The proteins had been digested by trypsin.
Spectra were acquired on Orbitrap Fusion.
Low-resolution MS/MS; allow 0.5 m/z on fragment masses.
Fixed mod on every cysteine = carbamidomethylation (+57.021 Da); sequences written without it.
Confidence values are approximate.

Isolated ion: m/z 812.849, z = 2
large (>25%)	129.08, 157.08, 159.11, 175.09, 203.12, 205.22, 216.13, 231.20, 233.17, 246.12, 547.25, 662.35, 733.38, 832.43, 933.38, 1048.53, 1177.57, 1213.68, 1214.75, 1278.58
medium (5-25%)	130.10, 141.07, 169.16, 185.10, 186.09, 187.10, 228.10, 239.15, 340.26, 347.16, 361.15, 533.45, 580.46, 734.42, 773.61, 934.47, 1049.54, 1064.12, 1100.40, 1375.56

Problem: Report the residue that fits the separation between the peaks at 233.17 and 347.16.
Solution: The difference is 113.99, which corresponds to asparagine (N), residue mass 114.04.

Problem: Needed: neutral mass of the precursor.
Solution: The neutral mass is 1623.683 Da, from (m/z − 1.00728) × 2.

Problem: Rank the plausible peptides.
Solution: {"TMNTEDTVADWADR": "very strong"}

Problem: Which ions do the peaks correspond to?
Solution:
  157.08 y1-H2O+
  159.11 Imm-W
  175.09 y1+
  205.22 a2+
  216.13 b2-NH3+
  233.17 b2+
  347.16 b3+
  361.15 y3+
  547.25 y4+
  580.46 y10-H2O++
  662.35 y5+
  733.38 y6+
  734.42 y6+ iso1
  832.43 y7+
  933.38 y8+
  934.47 y8+ iso1
  1048.53 y9+
  1049.54 y9+ iso1
  1177.57 y10+
  1278.58 y11+
  1375.56 y12-NH3+

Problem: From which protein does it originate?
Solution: Tyrosine--tRNA ligase (tyrS, A0QYR4), residues 95 to 108.

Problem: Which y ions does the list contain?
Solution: y1, y3, y4, y5, y6, y7, y8, y9, y10 and y11.